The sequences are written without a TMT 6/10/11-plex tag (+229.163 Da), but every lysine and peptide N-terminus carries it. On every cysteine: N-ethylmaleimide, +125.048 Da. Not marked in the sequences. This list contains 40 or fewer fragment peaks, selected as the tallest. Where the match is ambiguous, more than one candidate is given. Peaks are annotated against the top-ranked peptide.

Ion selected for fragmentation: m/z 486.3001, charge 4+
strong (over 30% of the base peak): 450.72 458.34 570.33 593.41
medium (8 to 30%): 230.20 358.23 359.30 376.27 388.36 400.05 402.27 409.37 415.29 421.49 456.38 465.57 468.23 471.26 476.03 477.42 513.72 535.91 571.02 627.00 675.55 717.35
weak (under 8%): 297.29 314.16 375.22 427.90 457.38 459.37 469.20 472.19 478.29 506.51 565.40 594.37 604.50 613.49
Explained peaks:
* 297.29 = b3^2
* 358.23 = y1-H2O
* 376.27 = y1
* 402.27 = b5^2
* 409.37 = b9^3
* 427.90 = y4^2
* 450.72 = y9^3
* 456.38 = b2
* 457.38 = b2 iso1
* 471.26 = y2-H2O
* 513.72 = y6^2
* 535.91 = b8-H2O^2
* 565.40 = a3
* 570.33 = y7^2
* 593.41 = b3
* 594.37 = b3 iso1
* 604.50 = b9-H2O^2
* 613.49 = b9^2
* 627.00 = y8^2
* 675.55 = y9^2
* 717.35 = y3
Rank 1: IIHPLIATHCLK
Match confidence: secure, 99%
Modifications: only the fixed ones
Molecular formula: C85[13C]8H154N20[15N]2O20S
Precursor error: +3.8 ppm
Bond coverage: 8 of 11
From protein: Sterile alpha motif domain-containing protein 9-like (Samd9l, Q69Z37)
Position in protein: 978-989
Species: Mus musculus
Observed mass: 1941.171 Da
Residues whose order the peaks leave open: I1-I2, A7-T8, C10-L11

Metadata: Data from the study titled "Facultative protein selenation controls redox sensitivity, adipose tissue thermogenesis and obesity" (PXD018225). Sample source (organism): Mus musculus. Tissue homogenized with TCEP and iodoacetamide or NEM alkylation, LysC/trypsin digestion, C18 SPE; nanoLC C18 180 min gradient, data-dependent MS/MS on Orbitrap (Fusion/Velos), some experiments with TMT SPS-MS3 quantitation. The digestion used trypsin. Instrument = LTQ Orbitrap Velos; fragmentation = CID. Fragment masses are of low resolution, good to about 0.5 m/z.